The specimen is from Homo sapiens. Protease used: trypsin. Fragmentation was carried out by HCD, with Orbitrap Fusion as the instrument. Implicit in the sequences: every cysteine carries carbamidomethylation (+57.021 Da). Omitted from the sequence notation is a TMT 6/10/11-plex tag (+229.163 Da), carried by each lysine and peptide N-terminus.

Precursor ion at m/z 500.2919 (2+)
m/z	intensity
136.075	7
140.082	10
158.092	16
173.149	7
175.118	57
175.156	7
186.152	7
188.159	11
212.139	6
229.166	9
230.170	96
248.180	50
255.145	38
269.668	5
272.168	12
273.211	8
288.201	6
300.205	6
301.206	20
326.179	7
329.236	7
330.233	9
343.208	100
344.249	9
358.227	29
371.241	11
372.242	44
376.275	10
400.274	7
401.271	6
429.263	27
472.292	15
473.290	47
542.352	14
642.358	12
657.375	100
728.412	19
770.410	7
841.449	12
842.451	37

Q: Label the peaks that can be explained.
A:
ion	m/z
y1-NH3	158.092
y1	175.118
whole tag	230.170
y2-NH3	255.145
y2	272.168
y3-NH3	326.179
a1	330.233
y3	343.208
b1	358.227
a2	401.271
b2	429.263
b3	542.352
y6	642.358
b4	657.375
b5	728.412

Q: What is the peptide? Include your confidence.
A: QALDAPR - secure

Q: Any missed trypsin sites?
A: None were missed.